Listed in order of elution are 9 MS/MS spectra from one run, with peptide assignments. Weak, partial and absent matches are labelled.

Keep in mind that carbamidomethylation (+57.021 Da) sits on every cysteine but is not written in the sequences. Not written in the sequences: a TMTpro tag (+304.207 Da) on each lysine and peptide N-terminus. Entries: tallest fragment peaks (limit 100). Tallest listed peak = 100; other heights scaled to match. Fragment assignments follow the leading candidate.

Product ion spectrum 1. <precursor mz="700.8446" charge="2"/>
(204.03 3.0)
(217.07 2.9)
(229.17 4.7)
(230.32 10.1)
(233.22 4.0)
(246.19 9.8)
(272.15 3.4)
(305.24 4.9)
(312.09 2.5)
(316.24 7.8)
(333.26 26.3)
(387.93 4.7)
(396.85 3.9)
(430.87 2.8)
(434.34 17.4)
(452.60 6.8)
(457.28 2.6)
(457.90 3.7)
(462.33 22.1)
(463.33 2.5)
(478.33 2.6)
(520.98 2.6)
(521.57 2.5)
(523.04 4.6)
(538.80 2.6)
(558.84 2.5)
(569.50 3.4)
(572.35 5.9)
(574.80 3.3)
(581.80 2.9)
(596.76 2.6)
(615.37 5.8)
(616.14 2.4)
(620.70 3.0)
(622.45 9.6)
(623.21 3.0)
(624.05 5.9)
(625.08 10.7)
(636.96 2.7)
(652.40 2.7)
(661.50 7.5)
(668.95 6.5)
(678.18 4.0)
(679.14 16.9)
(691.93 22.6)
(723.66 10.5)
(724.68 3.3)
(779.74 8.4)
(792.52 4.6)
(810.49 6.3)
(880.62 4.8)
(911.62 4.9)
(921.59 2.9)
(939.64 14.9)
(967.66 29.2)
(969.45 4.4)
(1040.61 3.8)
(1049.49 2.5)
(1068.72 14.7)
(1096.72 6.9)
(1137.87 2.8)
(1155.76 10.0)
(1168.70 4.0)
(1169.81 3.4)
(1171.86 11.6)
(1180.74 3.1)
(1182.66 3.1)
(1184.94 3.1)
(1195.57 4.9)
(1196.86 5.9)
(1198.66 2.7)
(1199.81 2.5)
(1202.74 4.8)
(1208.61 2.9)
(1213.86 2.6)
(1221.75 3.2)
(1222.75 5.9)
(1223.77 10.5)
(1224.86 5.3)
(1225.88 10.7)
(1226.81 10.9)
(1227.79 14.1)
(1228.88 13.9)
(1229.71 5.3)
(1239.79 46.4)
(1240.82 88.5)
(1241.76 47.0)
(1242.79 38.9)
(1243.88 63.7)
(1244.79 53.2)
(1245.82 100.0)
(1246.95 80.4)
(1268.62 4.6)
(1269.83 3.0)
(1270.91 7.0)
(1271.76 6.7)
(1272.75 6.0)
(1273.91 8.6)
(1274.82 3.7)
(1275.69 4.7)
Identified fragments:
m/z 246.19: y2+ +AR
m/z 333.26: y3+ +S
m/z 462.33: y4+ +Q[+0.9840]
m/z 779.74: y7+ +TSE
m/z 880.62: y8+ +T
m/z 967.66: y9+ +S
m/z 434.34: b1+ +E
m/z 521.57: b2+ +S
m/z 622.45: b3+ +T
m/z 723.66: b4+ +T
m/z 810.49: b5+ +S
m/z 939.64: b6+ +E
m/z 1068.72: b7+ +Q[+0.9840]
m/z 1155.76: b8+ +S
m/z 1226.81: b9+ +A
m/z 661.50: y6-NH3+
m/z 792.52: b5-H2O+
m/z 921.59: b6-H2O+
m/z 691.93: p-H2O++
m/z 463.33: y4+ isotope
m/z 724.68: b4+ isotope
Match: ESTTSEQ[+0.9840]SAR
Certainty: 99%
Formula: C49[13C]7H94N14[15N]2O25 | Theoretical neutral mass: 1399.6752 Da | Error: -0.4 ppm | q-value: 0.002 | Neutral mass: 1399.675 Da | Residues whose order the peaks leave open: none

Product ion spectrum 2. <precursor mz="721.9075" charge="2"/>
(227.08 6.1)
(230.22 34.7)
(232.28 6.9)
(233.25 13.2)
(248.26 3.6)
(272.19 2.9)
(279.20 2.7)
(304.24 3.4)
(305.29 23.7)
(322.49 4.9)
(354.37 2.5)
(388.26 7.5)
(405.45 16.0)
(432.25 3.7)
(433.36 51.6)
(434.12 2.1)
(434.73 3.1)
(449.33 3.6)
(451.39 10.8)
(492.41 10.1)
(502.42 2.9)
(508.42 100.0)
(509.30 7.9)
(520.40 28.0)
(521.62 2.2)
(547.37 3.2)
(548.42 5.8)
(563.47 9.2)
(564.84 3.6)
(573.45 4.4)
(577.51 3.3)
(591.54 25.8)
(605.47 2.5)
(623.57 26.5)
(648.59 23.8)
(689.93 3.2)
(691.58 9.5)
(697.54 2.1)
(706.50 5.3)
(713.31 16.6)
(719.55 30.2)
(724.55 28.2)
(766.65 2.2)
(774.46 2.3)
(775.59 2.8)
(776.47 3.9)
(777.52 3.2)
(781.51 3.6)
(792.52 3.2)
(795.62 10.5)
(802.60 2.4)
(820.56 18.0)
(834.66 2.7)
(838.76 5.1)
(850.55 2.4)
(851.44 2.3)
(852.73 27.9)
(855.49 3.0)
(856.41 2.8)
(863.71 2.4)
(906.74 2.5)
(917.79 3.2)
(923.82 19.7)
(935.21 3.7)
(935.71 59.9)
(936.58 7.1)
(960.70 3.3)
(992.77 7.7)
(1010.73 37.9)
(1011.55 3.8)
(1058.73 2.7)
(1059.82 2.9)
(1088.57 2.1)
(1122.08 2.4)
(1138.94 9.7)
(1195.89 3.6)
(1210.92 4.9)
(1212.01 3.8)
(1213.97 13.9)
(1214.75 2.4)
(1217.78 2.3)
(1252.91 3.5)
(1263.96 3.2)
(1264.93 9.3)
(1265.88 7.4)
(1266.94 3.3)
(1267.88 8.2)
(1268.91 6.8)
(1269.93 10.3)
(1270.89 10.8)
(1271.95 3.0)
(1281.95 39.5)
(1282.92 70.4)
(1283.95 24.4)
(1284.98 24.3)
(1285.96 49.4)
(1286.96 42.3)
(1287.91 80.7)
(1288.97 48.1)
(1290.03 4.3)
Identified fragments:
m/z 451.39: y1+ +K
m/z 508.42: y2+ +G
m/z 623.57: y3+ +N[+0.9840]
m/z 724.55: y4+ +T
m/z 795.62: y5+ +A
m/z 852.73: y6+ +G
m/z 923.82: y7+ +A
m/z 1010.73: y8+ +S
m/z 433.36: b1+ +Q
m/z 520.40: b2+ +S
m/z 591.54: b3+ +A
m/z 648.59: b4+ +G
m/z 719.55: b5+ +A
m/z 820.56: b6+ +T
m/z 935.71: b7+ +N[+0.9840]
m/z 706.50: y4-H2O+
m/z 834.66: y6-H2O+
m/z 906.74: y7-NH3+
m/z 502.42: b2-H2O+
m/z 573.45: b3-H2O+
m/z 802.60: b6-H2O+
m/z 405.45: a1+
m/z 492.41: a2+
m/z 563.47: a3+
m/z 691.58: a5+
m/z 713.31: p-H2O++
m/z 509.30: y2+ isotope
m/z 936.58: b7+ isotope
m/z 1011.55: y8+ isotope
Match: QSAGATN[+0.9840]GK
Certainty: 99%
Formula: C48[13C]14H105N13[15N]4O21 | Theoretical neutral mass: 1441.8022 Da | Error: -1.2 ppm | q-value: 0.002 | Neutral mass: 1441.800 Da | Residues whose order the peaks leave open: none

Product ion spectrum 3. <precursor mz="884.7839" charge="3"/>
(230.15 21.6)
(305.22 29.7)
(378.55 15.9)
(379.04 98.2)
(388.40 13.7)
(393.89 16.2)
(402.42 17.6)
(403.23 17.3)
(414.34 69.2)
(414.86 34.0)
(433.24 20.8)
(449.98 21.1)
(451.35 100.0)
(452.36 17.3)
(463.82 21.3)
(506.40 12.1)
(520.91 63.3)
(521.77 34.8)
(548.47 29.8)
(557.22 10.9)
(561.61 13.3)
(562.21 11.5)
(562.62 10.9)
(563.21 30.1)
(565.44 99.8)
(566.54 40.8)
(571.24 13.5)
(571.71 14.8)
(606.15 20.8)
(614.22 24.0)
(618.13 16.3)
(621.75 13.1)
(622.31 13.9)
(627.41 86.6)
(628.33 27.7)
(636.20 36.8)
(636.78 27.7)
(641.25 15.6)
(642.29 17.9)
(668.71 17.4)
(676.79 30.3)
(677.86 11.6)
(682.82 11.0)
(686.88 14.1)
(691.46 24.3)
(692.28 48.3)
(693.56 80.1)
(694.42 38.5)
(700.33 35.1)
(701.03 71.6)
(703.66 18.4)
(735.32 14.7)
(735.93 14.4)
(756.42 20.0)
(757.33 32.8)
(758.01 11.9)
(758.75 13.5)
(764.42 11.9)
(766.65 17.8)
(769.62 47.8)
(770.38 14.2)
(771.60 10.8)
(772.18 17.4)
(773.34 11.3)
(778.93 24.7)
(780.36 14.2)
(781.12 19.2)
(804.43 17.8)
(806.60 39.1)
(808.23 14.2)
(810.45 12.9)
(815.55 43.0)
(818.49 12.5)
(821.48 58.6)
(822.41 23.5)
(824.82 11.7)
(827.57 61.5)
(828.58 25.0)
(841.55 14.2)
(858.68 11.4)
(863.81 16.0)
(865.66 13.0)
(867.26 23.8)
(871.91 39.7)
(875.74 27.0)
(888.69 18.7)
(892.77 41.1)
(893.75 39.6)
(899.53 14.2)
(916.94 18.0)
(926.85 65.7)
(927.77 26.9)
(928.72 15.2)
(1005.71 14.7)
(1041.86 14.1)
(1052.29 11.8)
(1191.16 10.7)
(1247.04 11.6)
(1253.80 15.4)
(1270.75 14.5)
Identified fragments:
m/z 451.35: y1+ +K
m/z 565.44: y2+ +N
m/z 693.56: y3+ +Q
m/z 821.48: y4+ +Q
m/z 892.77: y5+ +A
m/z 1005.71: y6+ +L
m/z 806.60: y11++
m/z 863.81: y12++ +N
m/z 433.24: b1+ +Q
m/z 379.04: b4++ +AHD
m/z 827.57: b5+ +A
m/z 414.34: b5++
m/z 520.91: b7++ +VN
m/z 571.71: b8++ +T
m/z 1270.75: b9+ +E
m/z 636.20: b9++
m/z 700.33: b10++ +E
m/z 548.47: y2-NH3+
m/z 691.46: y9++ or b10-H2O++
m/z 452.36: y1+ isotope
m/z 566.54: y2+ isotope
m/z 694.42: y3+ isotope
m/z 822.41: y4+ isotope
m/z 828.58: b5+ isotope
Match: QAHDAVNTEECSLAQQNK at M+1
Certainty: 99%
Formula: C97[13C]14H181N29[15N]4O39S | Theoretical neutral mass: 2650.3266 Da | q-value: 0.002 | Neutral mass: 2651.330 Da (M+1 peak) | Residues whose order the peaks leave open: A2-D4, C11-S12

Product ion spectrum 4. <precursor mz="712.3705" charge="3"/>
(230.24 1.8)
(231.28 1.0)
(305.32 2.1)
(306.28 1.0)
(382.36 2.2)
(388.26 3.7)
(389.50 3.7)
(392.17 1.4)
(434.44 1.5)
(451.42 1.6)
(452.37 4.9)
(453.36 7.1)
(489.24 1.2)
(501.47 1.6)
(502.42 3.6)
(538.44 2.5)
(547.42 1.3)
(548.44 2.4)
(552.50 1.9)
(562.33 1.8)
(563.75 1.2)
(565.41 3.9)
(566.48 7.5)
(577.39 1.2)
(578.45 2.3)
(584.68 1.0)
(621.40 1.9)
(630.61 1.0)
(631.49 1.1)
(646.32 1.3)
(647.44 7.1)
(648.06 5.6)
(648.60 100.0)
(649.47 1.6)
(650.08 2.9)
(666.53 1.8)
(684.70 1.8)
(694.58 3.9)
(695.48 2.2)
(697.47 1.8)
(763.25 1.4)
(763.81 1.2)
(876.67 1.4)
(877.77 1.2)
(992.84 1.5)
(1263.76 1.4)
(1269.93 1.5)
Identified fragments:
m/z 305.32: y3++ +GTK
m/z 382.36: y5++ +PG
m/z 578.45: b8++
m/z 648.60: y4-H2O+
m/z 649.47: y4-H2O+ isotope
Match: EQGTASNYTDPGGTK at M+1
Certainty: 99%
Formula: C78[13C]14H146N20[15N]4O33 | Theoretical neutral mass: 2133.0835 Da | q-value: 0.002 | Neutral mass: 2134.090 Da (M+1 peak) | Residues whose order the peaks leave open: E1-Y8, T9-D10, P11-G12, G13-K15

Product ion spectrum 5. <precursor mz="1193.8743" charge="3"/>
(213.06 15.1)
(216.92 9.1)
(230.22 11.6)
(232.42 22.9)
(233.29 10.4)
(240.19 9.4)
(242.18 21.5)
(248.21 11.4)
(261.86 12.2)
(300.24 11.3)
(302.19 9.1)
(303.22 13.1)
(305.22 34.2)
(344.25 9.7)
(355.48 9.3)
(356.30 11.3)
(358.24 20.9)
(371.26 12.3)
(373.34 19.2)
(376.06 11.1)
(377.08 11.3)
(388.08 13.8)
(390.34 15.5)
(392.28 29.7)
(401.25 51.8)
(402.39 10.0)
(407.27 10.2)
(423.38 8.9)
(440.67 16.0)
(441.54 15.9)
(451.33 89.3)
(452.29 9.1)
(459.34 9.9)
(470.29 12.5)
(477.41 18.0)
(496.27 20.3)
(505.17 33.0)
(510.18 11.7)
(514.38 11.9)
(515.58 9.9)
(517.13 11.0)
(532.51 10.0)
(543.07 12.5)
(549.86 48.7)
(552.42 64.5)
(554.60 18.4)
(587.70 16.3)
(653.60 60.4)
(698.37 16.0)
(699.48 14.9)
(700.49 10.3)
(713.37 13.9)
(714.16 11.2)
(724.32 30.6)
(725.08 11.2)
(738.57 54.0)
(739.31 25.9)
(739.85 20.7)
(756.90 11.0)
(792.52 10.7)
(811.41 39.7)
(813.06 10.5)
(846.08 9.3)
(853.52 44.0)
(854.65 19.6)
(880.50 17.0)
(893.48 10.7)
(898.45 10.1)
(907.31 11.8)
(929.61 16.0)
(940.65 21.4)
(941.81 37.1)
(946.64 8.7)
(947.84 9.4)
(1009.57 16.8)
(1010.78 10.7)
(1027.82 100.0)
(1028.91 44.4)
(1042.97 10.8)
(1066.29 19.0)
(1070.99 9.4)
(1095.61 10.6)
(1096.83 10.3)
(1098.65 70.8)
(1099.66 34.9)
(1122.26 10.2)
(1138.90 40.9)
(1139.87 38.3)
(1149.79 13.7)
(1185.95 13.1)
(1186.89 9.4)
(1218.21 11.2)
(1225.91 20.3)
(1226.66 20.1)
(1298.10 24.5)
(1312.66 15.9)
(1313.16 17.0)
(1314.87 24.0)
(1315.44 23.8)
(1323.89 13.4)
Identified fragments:
m/z 552.42: y2+ +TK
m/z 738.57: y3+ +W
m/z 853.52: y4+ +D
m/z 940.65: y5+ +S
m/z 1138.90: y7+ +PT
m/z 1225.91: y8+ +S
m/z 1312.66: y9+ +S
m/z 392.28: b1+ +S
m/z 653.60: b4+ +SSS
m/z 724.32: b5+ +A
m/z 811.41: b6+ +S
m/z 898.45: b7+ +S
m/z 1027.82: b8+ +E
m/z 1098.65: b9+ +A
m/z 880.50: b7-H2O+
m/z 1009.57: b8-H2O+
m/z 451.33: y1+ or a2+
m/z 854.65: y4+ isotope
m/z 1028.91: b8+ isotope
m/z 1099.66: b9+ isotope
Match: SSSSASSEASETCQSVSECSSPTSDWTK at M+2
Certainty: 99%
Formula: C131[13C]14H231N35[15N]4O61S2 | Theoretical neutral mass: 3576.5965 Da | Neutral mass: 3578.601 Da (M+2 peak) | Residues whose order the peaks leave open: S10-C19, P22-T23, T27-K28

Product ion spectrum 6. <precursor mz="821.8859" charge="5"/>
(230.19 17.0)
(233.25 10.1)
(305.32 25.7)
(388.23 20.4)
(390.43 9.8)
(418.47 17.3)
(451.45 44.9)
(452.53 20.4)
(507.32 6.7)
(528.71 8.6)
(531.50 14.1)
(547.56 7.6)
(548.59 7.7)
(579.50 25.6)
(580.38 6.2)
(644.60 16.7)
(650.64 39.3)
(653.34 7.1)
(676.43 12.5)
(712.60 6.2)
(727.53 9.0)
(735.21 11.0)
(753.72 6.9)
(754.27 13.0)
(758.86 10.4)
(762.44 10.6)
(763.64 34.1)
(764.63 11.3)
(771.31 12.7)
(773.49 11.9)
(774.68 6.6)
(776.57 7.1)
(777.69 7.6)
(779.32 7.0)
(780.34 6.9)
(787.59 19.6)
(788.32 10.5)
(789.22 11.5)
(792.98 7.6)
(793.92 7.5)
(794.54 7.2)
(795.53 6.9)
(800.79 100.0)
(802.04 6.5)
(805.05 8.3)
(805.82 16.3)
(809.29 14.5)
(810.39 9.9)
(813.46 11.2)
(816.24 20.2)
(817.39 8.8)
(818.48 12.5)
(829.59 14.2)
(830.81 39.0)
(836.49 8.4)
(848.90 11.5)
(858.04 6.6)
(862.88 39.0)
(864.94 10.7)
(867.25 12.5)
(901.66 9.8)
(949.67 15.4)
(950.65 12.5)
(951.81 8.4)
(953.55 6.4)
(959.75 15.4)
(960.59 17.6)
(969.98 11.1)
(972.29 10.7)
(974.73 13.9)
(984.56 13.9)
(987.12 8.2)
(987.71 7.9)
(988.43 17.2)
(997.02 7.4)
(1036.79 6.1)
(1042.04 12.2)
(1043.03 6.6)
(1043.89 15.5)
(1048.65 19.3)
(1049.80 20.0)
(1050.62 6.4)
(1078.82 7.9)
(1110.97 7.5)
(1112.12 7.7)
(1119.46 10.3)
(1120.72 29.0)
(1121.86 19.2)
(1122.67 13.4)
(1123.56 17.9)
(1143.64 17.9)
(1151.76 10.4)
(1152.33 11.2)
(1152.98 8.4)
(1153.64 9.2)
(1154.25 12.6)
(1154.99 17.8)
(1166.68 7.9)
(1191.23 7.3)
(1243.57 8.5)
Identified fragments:
m/z 451.45: y1+ +K
m/z 579.50: y2+ +Q
m/z 650.64: y3+ +A
m/z 763.64: y4+ +I
m/z 959.75: y6+ +PV
m/z 753.72: y8++ +KN
m/z 1078.82: y14++
m/z 1191.23: y16++ +PQ
m/z 418.47: b1+ +L
m/z 531.50: b2+ +I
m/z 644.60: b3+ +L
m/z 901.66: b5+ +EQ
m/z 1048.65: b6+ +M[+15.9949]
m/z 1110.97: b14++
m/z 390.43: a1+
m/z 862.88: b9++ or y5+
m/z 818.48: p-H2O^5
m/z 580.38: y2+ isotope
m/z 764.63: y4+ isotope
Match: LILEQM[+15.9949]QKDPQALSEHLKNPVIAQK at M+1
Certainty: 98%
Formula: C159[13C]28H315N39[15N]8O51S | Theoretical neutral mass: 4103.3923 Da | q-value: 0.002 | Neutral mass: 4104.393 Da (M+1 peak) | Residues whose order the peaks leave open: E4-Q5, Q7-D9, P10-Q11, A12-S14, E15-L17, K18-N19, P20-V21

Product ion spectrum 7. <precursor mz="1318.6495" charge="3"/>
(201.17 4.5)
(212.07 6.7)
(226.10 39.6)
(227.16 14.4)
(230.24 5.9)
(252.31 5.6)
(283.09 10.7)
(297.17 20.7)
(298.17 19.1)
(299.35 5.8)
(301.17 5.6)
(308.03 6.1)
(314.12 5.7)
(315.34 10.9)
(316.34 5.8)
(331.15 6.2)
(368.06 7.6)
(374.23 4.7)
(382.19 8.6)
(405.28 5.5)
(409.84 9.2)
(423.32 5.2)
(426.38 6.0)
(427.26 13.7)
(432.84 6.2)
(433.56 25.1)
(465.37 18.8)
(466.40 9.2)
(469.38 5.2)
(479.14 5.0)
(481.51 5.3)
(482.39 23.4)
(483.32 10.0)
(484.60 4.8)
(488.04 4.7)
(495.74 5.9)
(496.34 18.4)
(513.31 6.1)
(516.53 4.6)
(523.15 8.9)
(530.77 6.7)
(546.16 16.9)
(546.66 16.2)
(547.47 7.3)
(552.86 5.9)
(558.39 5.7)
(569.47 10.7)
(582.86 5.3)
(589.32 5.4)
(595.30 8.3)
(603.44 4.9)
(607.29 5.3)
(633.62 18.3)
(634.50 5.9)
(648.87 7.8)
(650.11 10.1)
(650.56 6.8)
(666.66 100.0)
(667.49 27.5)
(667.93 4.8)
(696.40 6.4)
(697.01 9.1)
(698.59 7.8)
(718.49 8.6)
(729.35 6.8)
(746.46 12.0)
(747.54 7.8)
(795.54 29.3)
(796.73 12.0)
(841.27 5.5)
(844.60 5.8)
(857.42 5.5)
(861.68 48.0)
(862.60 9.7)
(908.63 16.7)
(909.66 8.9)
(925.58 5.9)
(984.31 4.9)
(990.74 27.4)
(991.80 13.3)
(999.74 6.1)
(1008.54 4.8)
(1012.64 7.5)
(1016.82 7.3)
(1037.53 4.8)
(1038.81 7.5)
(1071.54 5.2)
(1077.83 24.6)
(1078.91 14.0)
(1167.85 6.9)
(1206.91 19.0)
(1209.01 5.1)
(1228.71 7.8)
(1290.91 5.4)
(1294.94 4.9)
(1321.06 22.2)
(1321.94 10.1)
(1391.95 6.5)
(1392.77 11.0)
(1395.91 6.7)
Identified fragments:
m/z 482.39: y4+
m/z 569.47: y5+ +S
m/z 666.66: y6+ +P
m/z 795.54: y7+ +E
m/z 908.63: y8+ +L
m/z 1294.94: y11+ +EQE
m/z 1395.91: y12+ +T
m/z 433.56: b1+ +Q
m/z 546.66: b2+ +I
m/z 633.62: b3+ +S
m/z 861.68: b5+ +ID
m/z 990.74: b6+ +E
m/z 1077.83: b7+ +S
m/z 1206.91: b8+ +E
m/z 1391.95: b10+ +NA
m/z 1321.06: b22-H2O++ or b9+
m/z 483.32: y4+ isotope
m/z 547.47: b2+ isotope
m/z 634.50: b3+ isotope
m/z 667.49: y6+ isotope
m/z 796.73: y7+ isotope
m/z 862.60: b5+ isotope
m/z 909.66: y8+ isotope
m/z 991.80: b6+ isotope
Match: QISIDESENAELPQAPEAENSTEQELEPSPPLR at M+2
Certainty: 98%
Formula: C161[13C]7H268N42[15N]2O65 | Theoretical neutral mass: 3950.9194 Da | Neutral mass: 3952.927 Da (M+2 peak) | Residues whose order the peaks leave open: I4-D5, N9-A10, E11-S21, E23-E25, P30-R33

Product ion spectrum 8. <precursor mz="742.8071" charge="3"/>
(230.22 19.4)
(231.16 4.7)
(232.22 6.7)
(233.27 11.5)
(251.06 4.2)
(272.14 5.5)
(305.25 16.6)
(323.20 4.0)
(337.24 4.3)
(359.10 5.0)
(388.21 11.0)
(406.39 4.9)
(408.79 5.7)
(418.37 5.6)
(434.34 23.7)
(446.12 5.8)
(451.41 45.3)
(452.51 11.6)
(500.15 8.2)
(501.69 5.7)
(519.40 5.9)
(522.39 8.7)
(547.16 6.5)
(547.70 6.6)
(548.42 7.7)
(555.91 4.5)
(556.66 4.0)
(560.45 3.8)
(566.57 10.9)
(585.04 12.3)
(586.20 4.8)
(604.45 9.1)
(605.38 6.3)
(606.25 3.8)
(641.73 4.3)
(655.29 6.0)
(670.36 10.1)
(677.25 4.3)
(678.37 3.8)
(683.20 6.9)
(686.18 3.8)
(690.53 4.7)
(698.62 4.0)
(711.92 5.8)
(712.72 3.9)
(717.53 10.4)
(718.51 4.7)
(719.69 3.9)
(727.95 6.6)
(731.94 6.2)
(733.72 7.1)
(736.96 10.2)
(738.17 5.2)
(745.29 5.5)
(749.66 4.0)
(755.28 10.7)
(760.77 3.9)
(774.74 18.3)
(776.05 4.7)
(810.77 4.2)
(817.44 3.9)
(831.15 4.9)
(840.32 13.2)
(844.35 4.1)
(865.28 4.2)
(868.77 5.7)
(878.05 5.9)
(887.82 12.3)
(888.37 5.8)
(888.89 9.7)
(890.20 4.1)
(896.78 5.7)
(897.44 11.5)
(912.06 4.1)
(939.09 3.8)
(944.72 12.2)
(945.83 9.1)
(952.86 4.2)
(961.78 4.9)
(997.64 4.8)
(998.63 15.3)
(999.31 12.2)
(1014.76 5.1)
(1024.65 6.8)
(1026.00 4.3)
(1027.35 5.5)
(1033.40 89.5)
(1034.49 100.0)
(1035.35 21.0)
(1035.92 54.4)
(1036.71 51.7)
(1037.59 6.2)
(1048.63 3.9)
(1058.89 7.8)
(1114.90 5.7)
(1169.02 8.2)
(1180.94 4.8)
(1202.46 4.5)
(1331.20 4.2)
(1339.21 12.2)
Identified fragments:
m/z 451.41: y1+ +K
m/z 566.57: y2+ +D
m/z 998.63: y3+ +K
m/z 500.15: y3++
m/z 1169.02: y5+ +GL
m/z 585.04: y5++
m/z 641.73: y6++ +L
m/z 1339.21: y7+ +G
m/z 670.36: y7++
m/z 755.28: y9++ +GL
m/z 840.32: y11++ +GL
m/z 896.78: y12++ +L
m/z 434.34: b1+ +E
m/z 604.45: b3+ +LG
m/z 717.53: b4+ +L
m/z 774.74: b5+ +G
m/z 944.72: b7+ +LG
m/z 1114.90: b9+ +LG
m/z 406.39: a1+
m/z 887.82: b6+ or y12-H2O++
m/z 736.96: p-H2O+++
m/z 452.51: y1+ isotope
m/z 718.51: b4+ isotope
m/z 945.83: b7+ isotope
Match: ELGLGLGLGLKDK at M+1
Certainty: 99%
Formula: C83[13C]21H180N18[15N]6O27 | Theoretical neutral mass: 2224.3976 Da | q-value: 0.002 | Neutral mass: 2225.399 Da (M+1 peak) | Residues whose order the peaks leave open: none

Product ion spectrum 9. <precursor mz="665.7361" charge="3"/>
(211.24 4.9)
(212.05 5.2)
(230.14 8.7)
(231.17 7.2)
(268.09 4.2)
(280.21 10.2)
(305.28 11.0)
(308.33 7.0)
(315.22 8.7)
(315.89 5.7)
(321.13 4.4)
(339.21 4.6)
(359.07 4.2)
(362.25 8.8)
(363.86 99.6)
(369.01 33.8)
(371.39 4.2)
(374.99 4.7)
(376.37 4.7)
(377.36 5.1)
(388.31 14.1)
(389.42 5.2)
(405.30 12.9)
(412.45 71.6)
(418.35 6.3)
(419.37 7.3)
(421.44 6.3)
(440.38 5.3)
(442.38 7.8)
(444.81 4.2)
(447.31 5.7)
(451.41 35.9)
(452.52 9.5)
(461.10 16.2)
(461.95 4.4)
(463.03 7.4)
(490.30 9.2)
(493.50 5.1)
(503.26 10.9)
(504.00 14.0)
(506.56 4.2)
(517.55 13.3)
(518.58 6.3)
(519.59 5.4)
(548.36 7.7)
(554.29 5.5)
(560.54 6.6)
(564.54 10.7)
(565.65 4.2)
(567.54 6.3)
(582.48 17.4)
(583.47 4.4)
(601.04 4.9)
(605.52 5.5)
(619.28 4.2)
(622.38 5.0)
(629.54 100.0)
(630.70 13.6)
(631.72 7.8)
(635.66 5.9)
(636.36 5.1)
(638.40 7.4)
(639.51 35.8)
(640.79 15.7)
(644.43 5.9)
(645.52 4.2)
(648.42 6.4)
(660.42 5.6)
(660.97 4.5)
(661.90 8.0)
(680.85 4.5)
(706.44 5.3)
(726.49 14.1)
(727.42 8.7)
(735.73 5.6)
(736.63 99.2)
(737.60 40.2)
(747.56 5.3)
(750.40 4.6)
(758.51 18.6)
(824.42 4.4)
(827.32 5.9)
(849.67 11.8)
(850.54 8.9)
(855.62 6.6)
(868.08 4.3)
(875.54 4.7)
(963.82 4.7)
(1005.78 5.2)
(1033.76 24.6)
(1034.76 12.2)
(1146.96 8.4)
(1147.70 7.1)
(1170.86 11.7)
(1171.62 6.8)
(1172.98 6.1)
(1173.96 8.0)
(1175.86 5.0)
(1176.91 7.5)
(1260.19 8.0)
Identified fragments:
m/z 451.41: y1+ +K
m/z 582.48: y2+ +M
m/z 639.51: y3+ +G
m/z 736.63: y4+ +P
m/z 369.01: y4++
m/z 849.67: y5+ +L
m/z 1172.98: y8+ +PLI
m/z 635.66: y9++ +P
m/z 362.25: b1+ +G
m/z 629.54: b4+ +PP[+15.9949]G
m/z 726.49: b5+ +P
m/z 363.86: b5++
m/z 412.45: b6++ +P
m/z 461.10: b7++ +P
m/z 1033.76: b8+ +L
m/z 517.55: b8++
m/z 1146.96: b9+ +I
m/z 564.54: y2-H2O+
m/z 452.52: y1+ isotope
m/z 565.65: y2-H2O+ isotope
m/z 583.47: y2+ isotope
m/z 727.42: b5+ isotope
m/z 737.60: y4+ isotope
m/z 1034.76: b8+ isotope
Match: GPP[+15.9949]GPPPLILPGMK
Certainty: 70%
Neutral mass: 1994.186 Da

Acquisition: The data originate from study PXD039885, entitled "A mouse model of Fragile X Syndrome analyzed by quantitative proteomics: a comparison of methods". Source species: Mus musculus. Cryopulverized cerebellum lysed by sonication, DTT/CAA, SP3 cleanup and on-bead Trypsin/LysC digestion; TMTpro labeling and high pH reverse phase fractionation; EASY-nLC 1200, 50 cm EASY-Spray column, Orbitrap Eclipse with MS2, SPS-MS3 or RTS-MS3 acquisition. Sample details: material: cerebellum; tmt mix: wild type and Fmr1 knockout. Protease: trypsin. Fragment spectra were generated by HCD and measured on Orbitrap Eclipse. MS2 resolution: low (0.5 m/z tolerance).